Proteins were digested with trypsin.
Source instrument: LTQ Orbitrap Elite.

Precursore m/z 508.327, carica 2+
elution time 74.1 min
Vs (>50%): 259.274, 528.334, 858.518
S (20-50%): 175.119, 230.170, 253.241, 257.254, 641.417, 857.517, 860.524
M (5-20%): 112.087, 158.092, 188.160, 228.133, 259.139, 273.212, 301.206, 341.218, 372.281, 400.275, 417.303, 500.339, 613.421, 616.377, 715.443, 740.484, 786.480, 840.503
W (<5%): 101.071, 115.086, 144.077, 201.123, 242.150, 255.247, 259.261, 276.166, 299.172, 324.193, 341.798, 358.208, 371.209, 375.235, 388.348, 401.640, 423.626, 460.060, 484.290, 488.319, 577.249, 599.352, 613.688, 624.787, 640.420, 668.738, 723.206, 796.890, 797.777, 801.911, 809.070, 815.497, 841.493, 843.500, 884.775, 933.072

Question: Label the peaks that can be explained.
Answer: immonium Q at 101.071; immonium R-NH3 at 112.087; y1-NH3 at 158.092; y1 at 175.119; intact tag at 230.170; y2-NH3 at 259.139; a1 at 273.212; y2 at 276.166; b1 at 301.206; VQL internal at 341.218; y3-NH3 at 358.208; a2 at 372.281; y3 at 375.235; b2 at 400.275; y4 at 488.319; a3 at 500.339; b3 at 528.334; y5-NH3 at 599.352; a4 at 613.421; y5 at 616.377; b4 at 641.417; y6 at 715.443; b5 at 740.484

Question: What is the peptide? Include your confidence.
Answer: (tmt)-AVQLVTR, probability 0.99

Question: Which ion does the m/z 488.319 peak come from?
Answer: m/z: 488.319 | Ion: y4 | Description: the last 4 residues (LVTR), charge 1+